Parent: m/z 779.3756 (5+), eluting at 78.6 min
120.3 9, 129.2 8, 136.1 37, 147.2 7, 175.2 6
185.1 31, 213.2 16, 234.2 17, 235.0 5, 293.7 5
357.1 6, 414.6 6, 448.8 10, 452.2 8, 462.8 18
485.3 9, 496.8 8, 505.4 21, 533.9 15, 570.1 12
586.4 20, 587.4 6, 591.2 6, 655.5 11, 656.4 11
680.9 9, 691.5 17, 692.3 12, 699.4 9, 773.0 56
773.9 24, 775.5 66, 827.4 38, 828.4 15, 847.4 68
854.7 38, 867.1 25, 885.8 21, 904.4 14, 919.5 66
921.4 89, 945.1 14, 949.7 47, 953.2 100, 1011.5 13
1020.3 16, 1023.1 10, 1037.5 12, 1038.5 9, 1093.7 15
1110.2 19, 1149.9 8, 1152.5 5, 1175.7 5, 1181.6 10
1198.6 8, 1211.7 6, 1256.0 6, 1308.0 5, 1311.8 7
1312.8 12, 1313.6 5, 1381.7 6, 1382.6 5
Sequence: VLSEHGFGPITTDIREGQTFYYAEDYHQQYLSK
Estimated probability: 0.99
PTMs: none; Error: +0.9 ppm; Intensity explained: 58%; Protein: Mitochondrial peptide methionine sulfoxide reductase (MSRA, Q9UJ68); Location: 182-214; Taxon: Homo sapiens; Measured neutral mass: 3891.842 Da; Order taken from the database: V1-L2, S3-H5, G6-G8, I14-T19, A23-E24, H27-L31
Assigned peaks:
y23+++: 953.2
y20+++: 847.4
y22+++: 919.5
y12++: 773.0
b8: 827.4
y13++: 854.7
imm. Y: 136.1
a2: 185.1
y21+++: 885.8
y28+++: 1110.2
b9++: 462.8
y11++: 691.5
y2: 234.2
b19++: 1020.3
b2: 213.2
y8++: 533.9
b20++: 1093.7
b8 isotope: 828.4
b10: 1037.5
b11++: 570.1
y25+++: 1023.1
y9: 1181.6
b10 isotope: 1038.5
imm. F: 120.3
y7++: 452.2
y1-H2O: 129.2
y1: 147.2
b8++: 414.6
a12: 1211.7
y11: 1381.7
y11 isotope: 1382.6

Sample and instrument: Origin (species): Homo sapiens. Interactome study of the invadopodia scaffold protein TKS5 (SH3PXD2A) in MDA-MB-231 breast cancer cells plated for 90 min on fibrillar type I collagen. Anti-GFP immunoprecipitates from cells stably expressing TKS5-GFP were compared with those from parental cells not expressing TKS5-GFP, in biological triplicate. Experimental condition: strain: MDA-MB-231; material: cell lysate; treatment: plated on fibrillar type I collagen; time: 90 min on collagen; extract: anti-GFP immunoprecipitation (GFP-Trap), on-bead digest. Digest: trypsin. How were the spectra acquired? On Orbitrap Fusion, using HCD. Fragment masses are of low resolution, good to about 0.5 m/z.